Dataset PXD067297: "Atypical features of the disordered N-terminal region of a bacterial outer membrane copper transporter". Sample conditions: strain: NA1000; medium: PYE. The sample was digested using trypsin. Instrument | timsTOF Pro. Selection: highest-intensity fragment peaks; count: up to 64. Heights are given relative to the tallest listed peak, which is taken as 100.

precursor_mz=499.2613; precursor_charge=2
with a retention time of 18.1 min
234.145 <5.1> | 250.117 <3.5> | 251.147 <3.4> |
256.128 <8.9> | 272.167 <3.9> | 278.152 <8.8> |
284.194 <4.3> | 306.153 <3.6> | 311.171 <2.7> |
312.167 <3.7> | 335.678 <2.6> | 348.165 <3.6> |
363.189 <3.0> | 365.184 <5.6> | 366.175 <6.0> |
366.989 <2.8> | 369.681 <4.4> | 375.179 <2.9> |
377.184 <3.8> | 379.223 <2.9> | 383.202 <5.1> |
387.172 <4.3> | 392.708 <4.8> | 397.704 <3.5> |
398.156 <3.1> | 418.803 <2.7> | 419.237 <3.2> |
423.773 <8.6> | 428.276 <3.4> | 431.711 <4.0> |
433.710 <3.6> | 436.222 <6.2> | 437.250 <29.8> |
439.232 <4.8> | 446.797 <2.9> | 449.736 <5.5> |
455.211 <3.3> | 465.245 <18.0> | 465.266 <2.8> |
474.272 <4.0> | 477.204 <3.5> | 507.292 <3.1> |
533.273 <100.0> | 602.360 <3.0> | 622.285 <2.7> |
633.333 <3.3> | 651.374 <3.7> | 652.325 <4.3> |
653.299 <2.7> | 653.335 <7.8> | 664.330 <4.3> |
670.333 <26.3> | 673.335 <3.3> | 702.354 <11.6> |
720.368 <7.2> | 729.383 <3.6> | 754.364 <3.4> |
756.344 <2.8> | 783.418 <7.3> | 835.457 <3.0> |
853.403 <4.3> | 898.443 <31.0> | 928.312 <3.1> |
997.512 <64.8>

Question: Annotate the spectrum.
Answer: 278.152 y2 +MK, 365.184 y3 +S, 436.222 y4 +A, 533.273 y5 +P, 670.333 y6 +H, 783.418 y7 +L, 898.443 y8 +D, 465.245 b4, 633.333 b6 +PA, 720.368 b7 +S, 652.325 y6-H2O, 702.354 b7-H2O, 437.250 a4, 997.512 prec, 256.128 int(PAS), 306.153 int(HPA), 366.175 int(DLH), 419.237 int(LHPA)

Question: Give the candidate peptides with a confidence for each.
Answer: VDLHPASMK
P(correct): 0.99

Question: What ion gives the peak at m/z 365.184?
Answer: m/z 365.184 is due to y3, that is, the last 3 residues (SMK), charge 1+.

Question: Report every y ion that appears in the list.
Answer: y2, y3, y4, y5, y6, y7 and y8.

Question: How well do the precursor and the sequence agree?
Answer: The mass error is +1.8 ppm, as the calculated m/z is 499.2604.